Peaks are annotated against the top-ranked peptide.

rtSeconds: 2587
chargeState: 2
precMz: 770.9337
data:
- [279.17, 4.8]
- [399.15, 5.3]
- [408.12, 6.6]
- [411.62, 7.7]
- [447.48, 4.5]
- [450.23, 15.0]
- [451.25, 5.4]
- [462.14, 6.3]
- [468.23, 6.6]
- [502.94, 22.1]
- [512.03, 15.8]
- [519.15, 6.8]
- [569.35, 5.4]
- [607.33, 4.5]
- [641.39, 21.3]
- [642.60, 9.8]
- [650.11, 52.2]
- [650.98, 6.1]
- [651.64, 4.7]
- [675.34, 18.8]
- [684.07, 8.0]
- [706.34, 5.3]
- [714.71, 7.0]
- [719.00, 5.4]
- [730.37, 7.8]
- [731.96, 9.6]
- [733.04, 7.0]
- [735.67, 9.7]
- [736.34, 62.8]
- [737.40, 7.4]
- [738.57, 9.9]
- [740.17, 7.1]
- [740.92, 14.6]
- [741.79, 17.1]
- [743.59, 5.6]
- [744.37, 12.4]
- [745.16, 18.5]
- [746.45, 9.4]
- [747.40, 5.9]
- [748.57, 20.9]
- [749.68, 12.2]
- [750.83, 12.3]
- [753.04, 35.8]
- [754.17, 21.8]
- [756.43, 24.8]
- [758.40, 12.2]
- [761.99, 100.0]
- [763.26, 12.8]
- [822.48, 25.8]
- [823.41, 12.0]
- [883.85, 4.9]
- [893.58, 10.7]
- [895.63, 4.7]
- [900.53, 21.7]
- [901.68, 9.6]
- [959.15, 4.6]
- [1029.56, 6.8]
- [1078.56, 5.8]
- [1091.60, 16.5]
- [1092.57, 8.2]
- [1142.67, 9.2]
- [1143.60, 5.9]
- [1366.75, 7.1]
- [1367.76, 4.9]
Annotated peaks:
| m/z | ion |
|---|---|
| 761.99 | p-H2O++ |
| 650.11 | y10++ or y5 |
| 900.53 | y7 |
| 641.39 | b5 |
| 1091.60 | b9 |
| 512.03 | b4 |
| 450.23 | y3 |
| 763.26 | y6 |
| 901.68 | y7 M+1 |
| 746.45 | y6-NH3 |
| 1142.67 | y9 |
| 1092.57 | b9 M+1 |
| 684.07 | b11++ |
| 1366.75 | b11 |
| 1029.56 | y8 |
| 747.40 | y6-NH3 M+1 |
| 1143.60 | y9 M+1 |
| 451.25 | y3 M+1 |
| 399.15 | b3 |
| 1367.76 | b11 M+1 |
Shortlist:
1. LERLEHLAEKFR (99%)
Modified residues: none; Precursor mass error: +0.4 ppm; Matched intensity: 39%; Cleavages seen: 6 of 11; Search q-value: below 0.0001; Protein's organism: Mus musculus; Neutral mass: 1539.853 Da; Order not shown by the fragments: L1-R3, L7-E9, K10-F11

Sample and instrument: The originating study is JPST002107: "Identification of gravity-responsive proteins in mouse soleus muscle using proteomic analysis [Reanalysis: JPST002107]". Derived from Mus musculus. Recorded for this sample: strain: C57BL/6J; material: soleus muscle; treatment: hindlimb unloading. Proteins were digested with trypsin. The experiment used LTQ Orbitrap Elite as its mass spectrometer. Low-resolution MS/MS; allow 0.5 m/z on fragment masses.